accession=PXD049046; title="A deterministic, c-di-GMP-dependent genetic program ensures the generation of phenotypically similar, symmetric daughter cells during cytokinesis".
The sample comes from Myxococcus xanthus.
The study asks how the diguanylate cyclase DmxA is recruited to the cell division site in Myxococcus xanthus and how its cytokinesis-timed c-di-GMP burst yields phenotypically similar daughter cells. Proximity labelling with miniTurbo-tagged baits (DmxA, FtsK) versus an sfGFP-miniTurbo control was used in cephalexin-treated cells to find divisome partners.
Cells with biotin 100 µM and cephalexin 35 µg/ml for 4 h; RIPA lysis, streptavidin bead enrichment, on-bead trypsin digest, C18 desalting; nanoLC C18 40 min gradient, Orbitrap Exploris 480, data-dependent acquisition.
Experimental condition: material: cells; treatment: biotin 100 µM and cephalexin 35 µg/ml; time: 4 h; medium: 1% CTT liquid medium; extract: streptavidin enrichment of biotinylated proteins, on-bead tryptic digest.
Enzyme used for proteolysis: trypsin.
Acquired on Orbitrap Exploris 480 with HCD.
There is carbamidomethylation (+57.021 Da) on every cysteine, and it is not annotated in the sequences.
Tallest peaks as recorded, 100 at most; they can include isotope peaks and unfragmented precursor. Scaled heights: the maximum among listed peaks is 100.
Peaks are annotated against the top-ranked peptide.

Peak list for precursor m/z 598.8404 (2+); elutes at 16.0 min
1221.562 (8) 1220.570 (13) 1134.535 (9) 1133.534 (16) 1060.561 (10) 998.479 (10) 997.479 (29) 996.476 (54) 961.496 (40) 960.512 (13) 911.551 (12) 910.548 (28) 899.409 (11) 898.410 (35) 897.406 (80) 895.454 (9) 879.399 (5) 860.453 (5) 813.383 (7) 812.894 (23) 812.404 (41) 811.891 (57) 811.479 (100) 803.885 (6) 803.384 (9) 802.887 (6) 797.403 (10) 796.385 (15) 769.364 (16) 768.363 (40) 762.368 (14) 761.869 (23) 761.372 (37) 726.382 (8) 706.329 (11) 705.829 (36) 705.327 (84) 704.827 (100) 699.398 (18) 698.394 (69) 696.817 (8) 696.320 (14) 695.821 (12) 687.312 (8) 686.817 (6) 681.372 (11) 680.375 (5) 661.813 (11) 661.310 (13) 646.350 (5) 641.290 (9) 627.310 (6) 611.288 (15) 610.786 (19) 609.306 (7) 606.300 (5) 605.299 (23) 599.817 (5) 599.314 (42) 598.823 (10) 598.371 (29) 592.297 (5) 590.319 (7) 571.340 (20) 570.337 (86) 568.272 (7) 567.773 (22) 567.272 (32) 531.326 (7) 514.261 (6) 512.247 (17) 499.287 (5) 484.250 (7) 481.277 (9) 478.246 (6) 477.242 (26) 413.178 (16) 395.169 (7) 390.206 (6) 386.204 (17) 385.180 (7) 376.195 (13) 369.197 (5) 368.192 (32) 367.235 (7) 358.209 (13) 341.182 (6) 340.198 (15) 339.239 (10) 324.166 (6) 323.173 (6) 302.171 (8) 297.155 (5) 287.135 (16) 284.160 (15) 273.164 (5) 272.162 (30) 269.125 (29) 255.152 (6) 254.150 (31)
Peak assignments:
570.337 y5
698.394 y6 +Q
811.479 y7 +I
910.548 y8 +V
287.135 b4
386.204 b5 +V
499.287 b6 +I
681.372 y6-NH3
269.125 b4-H2O
368.192 b5-H2O
481.277 b6-H2O
358.209 a5
369.197 b5-H2O 13C
571.340 y5 13C
699.398 y6 13C
911.551 y8 13C
Best candidate: AGGTVIQPNLAR, 0.90
Mods: none | Calculated monoisotopic mass: 1195.6673 Da | Precursor error: -0.9 ppm | Bonds covered: 4 of 11 | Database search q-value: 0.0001 | Observed mass: 1195.666 Da
Looks chimeric with: GITISTSHVEYQTSNR (3+), giving b3 272.162, y3 376.195, y4 477.242, y5 605.299, y6 768.363, y7 897.406, y8 996.476, y9 1133.534, y10 1220.570